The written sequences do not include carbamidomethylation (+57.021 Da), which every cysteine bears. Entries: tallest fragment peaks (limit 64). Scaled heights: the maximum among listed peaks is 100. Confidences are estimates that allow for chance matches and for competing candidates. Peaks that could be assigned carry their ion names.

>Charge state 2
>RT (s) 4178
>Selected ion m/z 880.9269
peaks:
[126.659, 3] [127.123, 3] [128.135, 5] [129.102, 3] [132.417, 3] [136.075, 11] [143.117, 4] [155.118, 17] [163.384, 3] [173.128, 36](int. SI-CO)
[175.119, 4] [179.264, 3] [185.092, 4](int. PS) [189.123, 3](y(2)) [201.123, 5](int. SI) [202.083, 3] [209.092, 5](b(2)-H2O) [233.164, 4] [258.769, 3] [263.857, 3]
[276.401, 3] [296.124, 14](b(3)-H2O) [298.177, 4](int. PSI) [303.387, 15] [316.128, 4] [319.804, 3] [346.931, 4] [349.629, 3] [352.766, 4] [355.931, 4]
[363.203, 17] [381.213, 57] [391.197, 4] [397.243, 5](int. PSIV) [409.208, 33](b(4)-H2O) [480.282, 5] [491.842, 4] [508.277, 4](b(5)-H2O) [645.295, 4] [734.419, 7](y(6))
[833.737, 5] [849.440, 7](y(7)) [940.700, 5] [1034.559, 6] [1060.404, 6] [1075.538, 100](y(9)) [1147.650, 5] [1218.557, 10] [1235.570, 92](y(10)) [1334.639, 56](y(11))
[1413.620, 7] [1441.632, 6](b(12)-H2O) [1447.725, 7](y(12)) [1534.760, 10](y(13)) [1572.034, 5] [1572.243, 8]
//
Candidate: EPSIVCPEDREFLGL - 99%
Mods: only the fixed ones
Molecular formula: C77H121N19O26S
Monoisotopic mass: 1759.8451 Da
Mass error: -3.3 ppm
Bonds covered: 8 of 14
Observed mass: 1759.839 Da
Stretches of unproven order: E1-P2, P7-E8, R10-L13, G14-L15

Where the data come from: The sample was taken from Schistosoma mansoni. Experimental condition: material: esophageal fragment of adult worm; time: adult, 45 days after mouse infection. Proteins were proteolysed with trypsin. Source instrument: Q Exactive HF.